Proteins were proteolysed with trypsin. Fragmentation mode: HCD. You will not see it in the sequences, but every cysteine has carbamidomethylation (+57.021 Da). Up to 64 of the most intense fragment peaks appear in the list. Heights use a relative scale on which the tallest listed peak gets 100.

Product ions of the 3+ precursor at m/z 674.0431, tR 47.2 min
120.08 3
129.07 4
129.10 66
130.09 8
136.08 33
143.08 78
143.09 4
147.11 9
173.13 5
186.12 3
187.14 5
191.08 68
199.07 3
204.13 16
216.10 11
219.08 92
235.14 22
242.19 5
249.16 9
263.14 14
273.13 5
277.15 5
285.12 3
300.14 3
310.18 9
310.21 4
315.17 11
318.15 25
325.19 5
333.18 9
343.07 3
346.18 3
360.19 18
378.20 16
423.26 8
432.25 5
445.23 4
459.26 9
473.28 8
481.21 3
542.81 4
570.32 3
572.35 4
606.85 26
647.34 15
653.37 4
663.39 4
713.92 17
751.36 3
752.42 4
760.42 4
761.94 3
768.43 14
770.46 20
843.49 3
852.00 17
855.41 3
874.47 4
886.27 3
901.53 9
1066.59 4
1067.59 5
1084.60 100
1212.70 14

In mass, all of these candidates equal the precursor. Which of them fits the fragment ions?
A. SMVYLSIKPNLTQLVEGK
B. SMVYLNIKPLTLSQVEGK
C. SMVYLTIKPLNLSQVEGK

C (SMVYLTIKPLNLSQVEGK).

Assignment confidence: 0.99
Interpreted peaks: 147.11 -> y(1), 204.13 -> y(2), 333.18 -> y(3), 432.25 -> y(4), 647.34 -> y(6), 760.42 -> y(7), 874.47 -> y(8), 1084.60 -> y(10), 542.81 -> y(10)++, 1212.70 -> y(11), 606.85 -> y(11)++, 663.39 -> y(12)++, 713.92 -> y(13)++, 770.46 -> y(14)++, 852.00 -> y(15)++, 901.53 -> y(16)++, 219.08 -> b(2), 318.15 -> b(3), 481.21 -> b(4), 129.10 -> y(1)-H2O, 130.09 -> y(1)-NH3, 186.12 -> y(2)-H2O, 315.17 -> y(3)-H2O, 1066.59 -> y(10)-H2O, 761.94 -> y(14)-NH3++, 843.49 -> y(15)-NH3++, 300.14 -> b(3)-H2O, 191.08 -> a(2), 216.10 -> int. SQ, 235.14 -> int. VY-CO, 242.19 -> int. IK, 249.16 -> int. YL-CO, 263.14 -> int. VY, 277.15 -> int. YL, 325.19 -> int. PLN, 360.19 -> int. YLT-H2O, 378.20 -> int. YLT, 136.08 -> immonium Y, 1067.59 -> y(10)-H2O isotope